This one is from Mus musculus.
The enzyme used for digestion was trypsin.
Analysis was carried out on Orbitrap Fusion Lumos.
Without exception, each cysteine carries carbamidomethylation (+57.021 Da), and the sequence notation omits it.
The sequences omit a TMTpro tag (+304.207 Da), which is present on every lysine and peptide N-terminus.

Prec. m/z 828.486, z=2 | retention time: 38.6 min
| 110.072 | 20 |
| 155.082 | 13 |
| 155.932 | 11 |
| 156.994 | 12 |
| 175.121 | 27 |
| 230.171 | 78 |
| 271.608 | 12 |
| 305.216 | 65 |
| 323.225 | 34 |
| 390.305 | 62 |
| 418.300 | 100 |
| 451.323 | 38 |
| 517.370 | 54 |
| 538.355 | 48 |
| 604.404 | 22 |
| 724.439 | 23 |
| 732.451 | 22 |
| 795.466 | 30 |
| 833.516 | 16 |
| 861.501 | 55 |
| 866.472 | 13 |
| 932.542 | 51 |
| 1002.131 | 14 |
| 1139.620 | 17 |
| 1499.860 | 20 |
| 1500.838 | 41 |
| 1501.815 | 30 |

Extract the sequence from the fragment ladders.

The precursor ion at m/z 828.486 carries charge 2+, so its neutral mass is 1654.957 Da.

y series read C-terminus first; origin at water plus a proton (19.018):
y1 451.323: +432.305 = K(+304.21)
y2 538.355: +87.032 = S
y3 724.439: +186.084 = W
y4 795.466: +71.027 = A
Subtracting the last y ion from MH+: 860.50 = an unassigned stretch

Take a proton (1.007) as the start and read the b series from the N-terminus:
b1 418.300: +417.293 = L/I with the terminal +304.21
b2 517.370: +99.070 = V
b3 604.404: +87.034 = S
b4 732.451: +128.047 = Q
b5 861.501: +129.050 = E
b6 932.542: +71.041 = A
Gap from the last b ion to MH+ - H2O: 705.41 = an unassigned stretch

Record: peptide LVSQEAWSK, matched; mass 1654.954 Da, calculated. Caveat: nothing in these steps tells L from I.

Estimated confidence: very strong
Fragment annotation: 451.323 is y1; 538.355 is y2; 724.439 is y3; 795.466 is y4; 1139.620 is y7; 418.300 is b1; 517.370 is b2; 604.404 is b3; 732.451 is b4; 861.501 is b5; 932.542 is b6; 390.305 is a1; 833.516 is a5; 305.216 is intact tag